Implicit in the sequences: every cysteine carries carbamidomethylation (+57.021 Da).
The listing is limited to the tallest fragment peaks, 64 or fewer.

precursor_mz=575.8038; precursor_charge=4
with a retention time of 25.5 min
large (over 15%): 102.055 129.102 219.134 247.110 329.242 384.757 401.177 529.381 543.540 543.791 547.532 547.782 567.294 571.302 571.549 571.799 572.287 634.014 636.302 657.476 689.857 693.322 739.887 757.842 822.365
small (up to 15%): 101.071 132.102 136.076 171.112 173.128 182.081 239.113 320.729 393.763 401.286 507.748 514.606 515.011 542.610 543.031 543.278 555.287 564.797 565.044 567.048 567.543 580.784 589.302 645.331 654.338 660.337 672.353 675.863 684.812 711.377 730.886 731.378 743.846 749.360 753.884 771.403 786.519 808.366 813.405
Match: ERDLQTRDEQNEEKKRLL
Conf.: secure
Alternatives: none in contention
Theoretical neutral mass: 2299.1880 Da
Error: -0.8 ppm
Intensity explained: 52%
Bonds covered: 11 of 17
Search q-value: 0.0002
Protein match: Myosin-10 (MYH10, P35580)
Precursor neutral mass: 2299.186 Da
Residues the ladder does not order: L4-D8, E9-Q10, R16-L17
Labelled peaks: 101.071 -> immonium Q; 102.055 -> a1; 132.102 -> y1; 320.729 -> y5-NH3++; 329.242 -> y5++; 384.757 -> y6-H2O++; 393.763 -> y6++; 401.177 -> b3; 401.286 -> y3; 507.748 -> b8++; 529.381 -> y4; 543.540 -> y17++++; 543.791 -> y17++++ isotope; 571.302 -> p-H2O++++; 571.549 -> p-NH3++++; 571.799 -> p-NH3++++ isotope; 634.014 -> y15+++; 636.302 -> b10++; 657.476 -> y5; 672.353 -> y16+++; 684.812 -> b11-NH3++; 693.322 -> b11++; 757.842 -> b12++; 786.519 -> y6; 822.365 -> b13++

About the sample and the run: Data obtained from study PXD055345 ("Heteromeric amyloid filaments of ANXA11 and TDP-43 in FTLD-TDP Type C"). Organism of origin: Homo sapiens. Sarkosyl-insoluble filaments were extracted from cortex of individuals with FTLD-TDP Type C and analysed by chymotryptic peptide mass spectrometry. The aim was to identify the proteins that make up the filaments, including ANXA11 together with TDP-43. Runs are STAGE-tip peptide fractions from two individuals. For digestion, chymotrypsin was used. Instrument: Q Exactive Plus, HCD.